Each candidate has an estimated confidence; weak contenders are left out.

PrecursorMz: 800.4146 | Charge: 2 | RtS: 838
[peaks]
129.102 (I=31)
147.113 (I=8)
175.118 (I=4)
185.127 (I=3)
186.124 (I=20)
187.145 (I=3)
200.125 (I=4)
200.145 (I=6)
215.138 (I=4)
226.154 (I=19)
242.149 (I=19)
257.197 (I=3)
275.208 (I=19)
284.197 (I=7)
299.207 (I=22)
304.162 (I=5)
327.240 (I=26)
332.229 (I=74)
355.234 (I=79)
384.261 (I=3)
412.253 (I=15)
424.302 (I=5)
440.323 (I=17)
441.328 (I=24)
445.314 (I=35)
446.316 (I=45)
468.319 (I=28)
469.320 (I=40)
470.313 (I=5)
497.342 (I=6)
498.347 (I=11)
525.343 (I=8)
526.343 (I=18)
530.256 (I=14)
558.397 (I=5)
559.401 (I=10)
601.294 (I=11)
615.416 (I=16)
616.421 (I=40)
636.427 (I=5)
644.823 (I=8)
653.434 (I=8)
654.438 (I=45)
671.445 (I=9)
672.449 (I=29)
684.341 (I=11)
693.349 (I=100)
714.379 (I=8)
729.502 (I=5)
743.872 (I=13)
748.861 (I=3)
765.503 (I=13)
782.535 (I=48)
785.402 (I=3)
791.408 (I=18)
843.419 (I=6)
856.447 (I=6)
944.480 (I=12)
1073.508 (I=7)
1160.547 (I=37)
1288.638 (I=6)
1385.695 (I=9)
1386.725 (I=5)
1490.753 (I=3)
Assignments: y1 (175.12), a2 (187.15), b2 (215.14), a3 (284.20), y2 (304.16), y4 (530.26), y5 (601.29), y11++ (644.82), y12-H2O++ (684.34), y12++ (693.35), y6 (714.38), y13++ (743.87), prec-H2O++ (791.41), y7 (843.42), y8 (944.48), y9 (1073.51), y10 (1160.55), y11 (1288.64), y12 (1385.70)
Peptide: ITPKSETELAPEER
Match confidence: 99%
Next best: none close
Modifications: none
Precursor mass error: -0.3 ppm
Bond coverage: 12 of 13
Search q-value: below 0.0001
Organism: Akkermansia muciniphila
Stretches of unproven order: P11-E12

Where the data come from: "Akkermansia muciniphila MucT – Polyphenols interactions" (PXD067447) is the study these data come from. The biological material was derived from Akkermansia muciniphila ATCC BAA-835. Enzyme: trypsin. Recorded with HCD fragmentation (instrument: Orbitrap Exploris 480).